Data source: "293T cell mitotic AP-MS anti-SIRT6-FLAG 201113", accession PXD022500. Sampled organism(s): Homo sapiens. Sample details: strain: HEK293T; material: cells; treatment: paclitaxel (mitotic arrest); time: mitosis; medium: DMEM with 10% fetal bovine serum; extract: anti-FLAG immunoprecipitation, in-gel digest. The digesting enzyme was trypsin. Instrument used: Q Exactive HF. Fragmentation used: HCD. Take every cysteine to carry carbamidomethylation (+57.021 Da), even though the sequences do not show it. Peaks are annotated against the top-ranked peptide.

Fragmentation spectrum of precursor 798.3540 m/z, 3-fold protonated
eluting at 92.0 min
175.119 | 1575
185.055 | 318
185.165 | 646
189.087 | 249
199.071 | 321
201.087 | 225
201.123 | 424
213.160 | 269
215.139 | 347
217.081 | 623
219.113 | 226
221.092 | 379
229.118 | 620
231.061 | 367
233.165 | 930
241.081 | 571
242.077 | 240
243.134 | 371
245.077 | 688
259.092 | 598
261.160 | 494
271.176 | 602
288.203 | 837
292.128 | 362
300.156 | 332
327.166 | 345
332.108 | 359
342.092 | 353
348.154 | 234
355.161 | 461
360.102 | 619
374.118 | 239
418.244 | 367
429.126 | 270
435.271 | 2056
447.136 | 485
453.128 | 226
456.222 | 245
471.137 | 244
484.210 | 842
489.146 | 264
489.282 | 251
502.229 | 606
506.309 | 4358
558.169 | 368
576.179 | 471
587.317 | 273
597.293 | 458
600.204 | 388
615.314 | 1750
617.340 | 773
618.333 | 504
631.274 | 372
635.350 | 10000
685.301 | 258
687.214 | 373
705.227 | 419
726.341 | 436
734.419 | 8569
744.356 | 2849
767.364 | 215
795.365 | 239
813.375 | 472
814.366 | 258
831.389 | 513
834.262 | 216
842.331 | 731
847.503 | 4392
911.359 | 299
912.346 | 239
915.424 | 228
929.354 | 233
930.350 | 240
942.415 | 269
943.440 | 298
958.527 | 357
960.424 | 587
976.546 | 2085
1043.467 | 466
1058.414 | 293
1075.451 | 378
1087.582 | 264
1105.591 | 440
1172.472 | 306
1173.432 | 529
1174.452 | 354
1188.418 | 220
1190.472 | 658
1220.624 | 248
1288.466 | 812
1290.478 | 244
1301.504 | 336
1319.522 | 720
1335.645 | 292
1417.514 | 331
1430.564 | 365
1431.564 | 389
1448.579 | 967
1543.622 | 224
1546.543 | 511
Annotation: 175.119 y1 | 185.165 int(LV-CO) | 189.087 int(ES-CO) | 199.071 int(ES-H2O) | 201.087 int(EA) | 201.123 int(DL-CO) | 213.160 int(LV) | 215.139 int(LE-CO) | 217.081 int(ES) | 219.113 int(AF) | 229.118 int(DL) | 231.061 int(DD) | 233.165 a2 | 241.081 int(EE-H2O) | 243.134 int(LE) | 245.077 int(ED) | 259.092 int(EE) | 261.160 b2 | 271.176 y2-NH3 | 288.203 y2 | 300.156 int(VEA) | 332.108 int(SED) | 342.092 int(EDD-H2O) | 348.154 int(EAF) | 360.102 int(EDD) | 374.118 int(DEE) | 418.244 y3-NH3 | 435.271 y3 | 447.136 int(SEDD) | 489.146 int(EDDE) | 489.282 y4-NH3 | 502.229 b5-H3PO4 | 506.309 y4 | 600.204 b5 | 615.314 b6-H3PO4 | 617.340 y5-H2O | 635.350 y5 | 734.419 y6 | 744.356 b7-H3PO4 | 767.364 y13-H2O²⁺ | 831.389 b8-H3PO4 | 842.331 b7 | 847.503 y7 | 911.359 b8-H2O | 929.354 b8 | 930.350 b8 iso1 | 958.527 y8-H2O | 960.424 b9-H3PO4 | 976.546 y8 | 1058.414 b9 | 1075.451 b10-H3PO4 | 1087.582 y9-H2O | 1105.591 y9 | 1173.432 b10 | 1190.472 b11-H3PO4 | 1220.624 y10 | 1288.466 b11 | 1319.522 b12-H3PO4 | 1335.645 y11 | 1417.514 b12 | 1448.579 b13-H3PO4 | 1546.543 b13
Proposed sequence: FLGS[+79.9663]DLESEDDEELVEAFLR
Estimated probability: 0.95
Modifications: phosphorylation on S4
Formula: C101H154N23O42P
Monoisotopic mass: 2392.0359 Da
Mass error: +1.8 ppm
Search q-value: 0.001